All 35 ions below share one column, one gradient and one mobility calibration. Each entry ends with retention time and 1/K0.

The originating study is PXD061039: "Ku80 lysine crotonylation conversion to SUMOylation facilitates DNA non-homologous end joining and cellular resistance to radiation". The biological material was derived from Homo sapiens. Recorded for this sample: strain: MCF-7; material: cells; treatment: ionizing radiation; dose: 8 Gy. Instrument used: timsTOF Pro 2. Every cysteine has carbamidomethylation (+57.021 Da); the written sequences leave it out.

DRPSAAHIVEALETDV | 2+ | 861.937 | 57.9 min | 1.101
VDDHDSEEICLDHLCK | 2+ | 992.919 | 23.3 min | 1.147
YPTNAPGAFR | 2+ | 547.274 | 15.4 min | 0.865
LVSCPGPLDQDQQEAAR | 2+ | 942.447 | 21.8 min | 1.123
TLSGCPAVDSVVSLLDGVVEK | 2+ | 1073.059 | 86.0 min | 1.278
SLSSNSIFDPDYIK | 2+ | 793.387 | 52.8 min | 1.045
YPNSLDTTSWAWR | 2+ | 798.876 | 51.3 min | 1.042
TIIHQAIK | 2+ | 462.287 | 6.2 min | 0.842
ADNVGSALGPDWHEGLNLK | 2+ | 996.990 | 46.0 min | 1.214
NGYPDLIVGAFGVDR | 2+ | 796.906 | 67.9 min | 1.083
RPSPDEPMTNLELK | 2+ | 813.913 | 25.7 min | 1.060
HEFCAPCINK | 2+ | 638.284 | 12.0 min | 0.922
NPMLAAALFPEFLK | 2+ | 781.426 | 83.0 min | 1.085
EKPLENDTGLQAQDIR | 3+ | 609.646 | 20.3 min | 0.839
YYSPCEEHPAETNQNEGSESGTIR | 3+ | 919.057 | 13.5 min | 0.985
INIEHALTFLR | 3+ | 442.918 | 53.5 min | 0.788
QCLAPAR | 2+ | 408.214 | 2.2 min | 0.825
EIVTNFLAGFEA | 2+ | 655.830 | 82.2 min | 0.924
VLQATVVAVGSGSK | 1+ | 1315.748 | 23.9 min | 0.803
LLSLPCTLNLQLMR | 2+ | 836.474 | 77.3 min | 1.101
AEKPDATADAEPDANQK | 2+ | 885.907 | 5.7 min | 1.085
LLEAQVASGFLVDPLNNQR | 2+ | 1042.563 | 72.8 min | 1.200
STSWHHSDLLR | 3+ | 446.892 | 8.8 min | 0.795
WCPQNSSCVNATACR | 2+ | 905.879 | 14.2 min | 1.082
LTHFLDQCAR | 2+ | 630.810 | 13.3 min | 0.941
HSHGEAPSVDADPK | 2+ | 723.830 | 0.0 min | 0.949
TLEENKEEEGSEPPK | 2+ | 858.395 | 5.7 min | 1.072
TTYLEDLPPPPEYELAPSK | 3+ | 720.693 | 60.9 min | 0.892
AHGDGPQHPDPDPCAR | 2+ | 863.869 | 5.5 min | 1.056
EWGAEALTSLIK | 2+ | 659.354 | 67.8 min | 0.955
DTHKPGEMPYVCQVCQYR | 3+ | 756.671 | 26.5 min | 0.867
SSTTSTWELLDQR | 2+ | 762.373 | 41.5 min | 1.034
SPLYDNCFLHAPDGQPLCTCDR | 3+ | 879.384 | 48.7 min | 0.966
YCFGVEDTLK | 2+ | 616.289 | 36.2 min | 0.938
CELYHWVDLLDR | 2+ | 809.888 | 63.6 min | 1.087